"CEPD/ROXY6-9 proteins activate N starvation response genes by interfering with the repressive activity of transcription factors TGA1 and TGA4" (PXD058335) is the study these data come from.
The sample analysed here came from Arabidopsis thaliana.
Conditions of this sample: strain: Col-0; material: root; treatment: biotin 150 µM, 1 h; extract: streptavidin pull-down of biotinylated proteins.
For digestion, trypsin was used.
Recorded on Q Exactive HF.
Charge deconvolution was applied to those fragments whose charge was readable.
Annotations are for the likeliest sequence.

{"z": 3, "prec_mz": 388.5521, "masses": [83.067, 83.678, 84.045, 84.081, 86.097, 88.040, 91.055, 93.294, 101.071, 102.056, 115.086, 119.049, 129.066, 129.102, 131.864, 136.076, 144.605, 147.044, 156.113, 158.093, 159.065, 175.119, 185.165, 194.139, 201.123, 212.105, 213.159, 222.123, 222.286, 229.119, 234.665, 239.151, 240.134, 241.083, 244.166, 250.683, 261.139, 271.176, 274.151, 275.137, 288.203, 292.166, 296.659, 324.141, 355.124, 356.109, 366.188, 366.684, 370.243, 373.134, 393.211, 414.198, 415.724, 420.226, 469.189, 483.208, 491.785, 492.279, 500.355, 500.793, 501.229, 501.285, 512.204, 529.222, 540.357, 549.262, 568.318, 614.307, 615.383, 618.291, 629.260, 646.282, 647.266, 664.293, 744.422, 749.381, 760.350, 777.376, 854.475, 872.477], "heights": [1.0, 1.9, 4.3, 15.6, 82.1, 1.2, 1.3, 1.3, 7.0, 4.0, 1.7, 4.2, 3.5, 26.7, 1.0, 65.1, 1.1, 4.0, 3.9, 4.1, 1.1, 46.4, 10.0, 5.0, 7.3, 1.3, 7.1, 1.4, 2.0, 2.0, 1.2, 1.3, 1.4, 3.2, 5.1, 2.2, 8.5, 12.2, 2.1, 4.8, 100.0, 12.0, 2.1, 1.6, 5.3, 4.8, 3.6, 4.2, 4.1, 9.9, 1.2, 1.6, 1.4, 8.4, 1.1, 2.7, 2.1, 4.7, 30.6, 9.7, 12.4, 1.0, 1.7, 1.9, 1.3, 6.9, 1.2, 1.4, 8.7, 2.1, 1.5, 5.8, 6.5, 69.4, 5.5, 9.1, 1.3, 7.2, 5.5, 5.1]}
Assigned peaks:
| m/z | ion |
|---|---|
| 175.119 | y1 +R |
| 288.203 | y2 +L |
| 144.605 | y2^2+ |
| 194.139 | y3^2+ +V |
| 500.355 | y4 +I |
| 250.683 | y4^2+ |
| 615.383 | y5 +D |
| 744.422 | y6 +E |
| 872.477 | y7 +Q |
| 500.793 | y8^2+ +K |
| 292.166 | b2 +YK |
| 420.226 | b3 +Q |
| 549.262 | b4 +E |
| 275.137 | b4^2+ |
| 664.293 | b5 +D |
| 777.376 | b6 +I |
| 158.093 | y1-NH3 |
| 271.176 | y2-NH3 |
| 370.243 | y3-NH3 |
| 854.475 | y7-H2O |
| 491.785 | y8-H2O^2+ |
| 492.279 | y8-NH3^2+ |
| 646.282 | b5-H2O |
| 647.266 | b5-NH3 |
| 324.141 | b5-NH3^2+ |
| 760.350 | b6-NH3 |
| 749.381 | a6 |
| 185.165 | int. IV-CO |
| 201.123 | int. DI-CO |
| 213.159 | int. IV |
| 229.119 | int. DI |
| 355.124 | int. QED-H2O |
| 373.134 | int. QED |
| 501.229 | int. KQED |
| 84.045 | immonium E-H2O |
| 84.081 | immonium K-NH3 |
| 86.097 | immonium L/I |
| 88.040 | immonium D |
| 101.071 | immonium Q |
| 102.056 | immonium E |
| 136.076 | immonium Y |
Best candidate: YKQEDIVLR
P(correct): 99%
Other contenders: n/a
Elemental formula: C52H86N14O16
Theoretical neutral mass: 1162.6346 Da
Error: -0.1 ppm
Explained intensity: 84%
Order taken from the database: none